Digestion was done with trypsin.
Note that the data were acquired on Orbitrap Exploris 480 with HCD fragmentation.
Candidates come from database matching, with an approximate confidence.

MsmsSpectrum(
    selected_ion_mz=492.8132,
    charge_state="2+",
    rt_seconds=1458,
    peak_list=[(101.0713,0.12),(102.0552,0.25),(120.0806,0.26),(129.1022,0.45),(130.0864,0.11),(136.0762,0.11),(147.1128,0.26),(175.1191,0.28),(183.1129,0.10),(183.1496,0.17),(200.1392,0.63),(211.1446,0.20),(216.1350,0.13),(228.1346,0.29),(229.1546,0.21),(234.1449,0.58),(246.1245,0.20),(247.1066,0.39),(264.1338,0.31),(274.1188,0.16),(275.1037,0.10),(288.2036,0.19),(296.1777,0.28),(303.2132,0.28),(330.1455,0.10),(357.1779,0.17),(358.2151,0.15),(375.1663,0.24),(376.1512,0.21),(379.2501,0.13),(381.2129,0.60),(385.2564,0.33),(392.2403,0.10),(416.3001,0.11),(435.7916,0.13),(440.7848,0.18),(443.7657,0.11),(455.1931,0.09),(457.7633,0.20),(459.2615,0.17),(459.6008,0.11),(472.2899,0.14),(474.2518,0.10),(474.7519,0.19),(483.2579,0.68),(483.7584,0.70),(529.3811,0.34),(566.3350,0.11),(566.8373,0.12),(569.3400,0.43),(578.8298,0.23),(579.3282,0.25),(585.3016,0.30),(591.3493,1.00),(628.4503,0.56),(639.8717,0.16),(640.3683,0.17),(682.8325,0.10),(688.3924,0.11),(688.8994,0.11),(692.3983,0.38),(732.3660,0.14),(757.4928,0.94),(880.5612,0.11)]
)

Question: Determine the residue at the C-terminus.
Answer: That is arginine (R).

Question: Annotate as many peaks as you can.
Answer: y1 at 175.1191; y2 at 288.2036; y3 at 416.3001; y4 at 529.3811; y5 at 628.4503; y6 at 757.4928; y6++ at 379.2501; y7++ at 435.7916; b2 at 228.1346; b3 at 357.1779; a2 at 200.1392; immonium E at 102.0552

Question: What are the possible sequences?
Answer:
1) NLEVLKLR - confident